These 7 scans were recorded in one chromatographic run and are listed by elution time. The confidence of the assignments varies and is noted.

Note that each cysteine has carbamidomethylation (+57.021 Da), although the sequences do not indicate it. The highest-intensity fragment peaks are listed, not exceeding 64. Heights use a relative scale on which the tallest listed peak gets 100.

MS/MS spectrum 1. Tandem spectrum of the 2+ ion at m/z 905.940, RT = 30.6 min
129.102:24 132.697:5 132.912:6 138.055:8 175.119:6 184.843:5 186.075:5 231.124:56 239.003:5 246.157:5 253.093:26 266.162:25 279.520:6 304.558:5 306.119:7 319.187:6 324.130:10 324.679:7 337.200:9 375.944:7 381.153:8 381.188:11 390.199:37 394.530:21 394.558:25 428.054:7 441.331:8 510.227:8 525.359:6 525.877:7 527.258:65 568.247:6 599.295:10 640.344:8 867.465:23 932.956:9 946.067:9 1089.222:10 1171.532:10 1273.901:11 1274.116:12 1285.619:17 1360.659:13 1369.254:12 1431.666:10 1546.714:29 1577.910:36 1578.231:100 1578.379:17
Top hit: KHDAFETDLNIHNEK
Confidence: high
Ions assigned:
  129.102 y1-H2O
  266.162 b2
  324.130 internal-HDA
  381.153 internal-HNE
  381.188 b3
  390.199 y3
  510.227 y4-NH3
  527.258 y4
  599.295 b5
  640.344 y5
  867.465 y7
  1171.532 b10

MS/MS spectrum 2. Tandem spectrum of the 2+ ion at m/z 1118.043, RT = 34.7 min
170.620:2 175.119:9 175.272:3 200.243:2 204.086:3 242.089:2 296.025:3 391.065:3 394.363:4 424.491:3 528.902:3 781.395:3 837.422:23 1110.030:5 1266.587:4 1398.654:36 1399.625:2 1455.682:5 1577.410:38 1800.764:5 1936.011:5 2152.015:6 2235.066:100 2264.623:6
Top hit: RLTGSHETSSINDFSSGVANR
Confidence: low
Ions assigned:
  175.119 y1
  781.395 b7
  837.422 y8
  1266.587 y12
  1398.654 b13
  2235.066 p

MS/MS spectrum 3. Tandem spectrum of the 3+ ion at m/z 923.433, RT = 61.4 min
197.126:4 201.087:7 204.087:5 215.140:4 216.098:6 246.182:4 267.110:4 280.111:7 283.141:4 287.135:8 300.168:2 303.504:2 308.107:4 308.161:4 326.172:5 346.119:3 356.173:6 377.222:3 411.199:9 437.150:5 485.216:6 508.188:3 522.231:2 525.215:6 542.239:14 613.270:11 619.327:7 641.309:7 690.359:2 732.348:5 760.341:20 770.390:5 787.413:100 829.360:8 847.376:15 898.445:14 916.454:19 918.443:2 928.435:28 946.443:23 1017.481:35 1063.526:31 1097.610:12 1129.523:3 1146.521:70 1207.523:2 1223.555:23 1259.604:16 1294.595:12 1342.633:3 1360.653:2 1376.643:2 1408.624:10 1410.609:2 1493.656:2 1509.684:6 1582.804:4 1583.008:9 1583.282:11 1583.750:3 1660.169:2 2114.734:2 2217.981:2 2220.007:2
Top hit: AFHEQFSVAEITNACFEPANQMVK
Confidence: high
Ions assigned:
  201.087 internal-AE
  215.140 internal-IT
  216.098 internal-TN
  246.182 y2
  267.110 internal-HE
  280.111 internal-CF-CO
  283.141 internal-PAN
  287.135 internal-TNA
  308.107 internal-CF
  346.119 internal-NAC
  356.173 b3
  377.222 y3
  411.199 internal-PANQ
  437.150 internal-CFE
  485.216 b4
  508.188 internal-ACFE
  542.239 internal-FHEQ
  613.270 b5
  619.327 y5
  641.309 internal-PANQMV
  690.359 y6
  732.348 a6
  760.341 b6
  770.390 y7-NH3
  787.413 y7
  829.360 b7-H2O
  847.376 b7
  898.445 y8-H2O
  916.454 y8
  918.443 a8
  928.435 b8-H2O
  946.443 b8
  1017.481 b9
  1063.526 y9
  1146.521 b10
  1223.555 y10
  1259.604 b11
  1294.595 y11
  1342.633 b12-H2O
  1360.653 b12
  1408.624 y12
  1509.684 y13

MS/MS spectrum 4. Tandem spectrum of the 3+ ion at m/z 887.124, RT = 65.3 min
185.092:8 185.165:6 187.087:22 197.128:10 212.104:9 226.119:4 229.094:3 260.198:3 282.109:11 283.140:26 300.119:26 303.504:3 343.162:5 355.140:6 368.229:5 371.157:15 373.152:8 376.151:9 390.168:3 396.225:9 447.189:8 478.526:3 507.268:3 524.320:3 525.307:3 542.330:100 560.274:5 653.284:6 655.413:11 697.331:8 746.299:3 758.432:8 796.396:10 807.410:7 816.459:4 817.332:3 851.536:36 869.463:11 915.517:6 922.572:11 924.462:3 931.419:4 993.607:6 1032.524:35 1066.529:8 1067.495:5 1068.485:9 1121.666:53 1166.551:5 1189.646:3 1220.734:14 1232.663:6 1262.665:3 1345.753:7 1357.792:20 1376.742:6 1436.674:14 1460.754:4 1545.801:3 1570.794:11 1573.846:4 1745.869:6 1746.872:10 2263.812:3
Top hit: EGWPSDAPYDAIHVGAAAPVIPNALK
Confidence: fairly high
Ions assigned:
  185.092 internal-PS
  197.128 internal-PV
  212.104 internal-PN
  260.198 y2
  282.109 internal-PSD-H2O
  283.140 internal-PNA
  300.119 internal-PSD
  355.140 b3-H2O
  371.157 internal-PSDA
  373.152 b3
  376.151 internal-PYD
  396.225 internal-IPNA
  447.189 internal-DAPY
  524.320 y11-NH3++
  525.307 y5-NH3
  542.330 y5
  560.274 internal-PYDAI
  655.413 y6
  697.331 internal-PYDAIH
  851.536 y8
  922.572 y9
  993.607 y10
  1121.666 y12
  1220.734 y13
  1357.792 y14

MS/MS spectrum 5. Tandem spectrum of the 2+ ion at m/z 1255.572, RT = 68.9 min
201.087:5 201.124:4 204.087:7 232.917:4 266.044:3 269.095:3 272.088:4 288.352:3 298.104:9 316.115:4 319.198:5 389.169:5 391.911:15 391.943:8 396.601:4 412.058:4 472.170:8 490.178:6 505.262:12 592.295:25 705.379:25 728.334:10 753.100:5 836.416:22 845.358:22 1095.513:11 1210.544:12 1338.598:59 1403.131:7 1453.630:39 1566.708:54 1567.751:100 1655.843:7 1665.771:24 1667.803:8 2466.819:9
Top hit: AESSDVANAVLDGADCVMLSGETAK
Confidence: high
Ions assigned:
  201.087 b2
  201.124 y2-NH3
  319.198 y3
  389.169 internal-SSDV
  472.170 b5-H2O
  490.178 b5
  505.262 y5
  592.295 y6
  705.379 y7
  836.416 y8
  845.358 b9
  1095.513 y10
  1210.544 y11
  1338.598 y13
  1453.630 y14
  1566.708 y15
  1665.771 y16

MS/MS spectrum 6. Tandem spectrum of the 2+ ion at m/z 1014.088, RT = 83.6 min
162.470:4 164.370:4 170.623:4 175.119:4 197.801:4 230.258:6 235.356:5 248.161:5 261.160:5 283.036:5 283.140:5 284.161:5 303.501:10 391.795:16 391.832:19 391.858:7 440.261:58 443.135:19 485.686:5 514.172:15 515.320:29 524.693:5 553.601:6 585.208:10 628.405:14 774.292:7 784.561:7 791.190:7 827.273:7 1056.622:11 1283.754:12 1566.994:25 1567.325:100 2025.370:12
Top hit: IFSPSVLNLTLVDLPGITK
Confidence: fairly high
Ions assigned:
  248.161 y2
  261.160 b2
  515.320 y5
  628.405 y6
  1056.622 y10
  1283.754 y12

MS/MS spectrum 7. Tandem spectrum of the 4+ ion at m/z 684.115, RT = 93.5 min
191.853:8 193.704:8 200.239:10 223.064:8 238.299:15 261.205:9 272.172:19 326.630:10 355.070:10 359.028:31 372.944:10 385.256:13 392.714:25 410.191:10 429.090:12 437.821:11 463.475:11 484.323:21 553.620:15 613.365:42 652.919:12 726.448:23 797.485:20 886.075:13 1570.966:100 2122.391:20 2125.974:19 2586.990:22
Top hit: SKSVNSAVQQMVYLAMAQALEVIPR
Confidence: fairly high
Ions assigned:
  272.172 y2
  385.256 y3
  484.323 y4
  613.365 y5
  726.448 y6
  797.485 y7

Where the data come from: Sample organism: Schistosoma mansoni. Recorded for this sample: material: esophageal fragment; time: adult, 45 days after mouse infection. Protease for the digest: trypsin.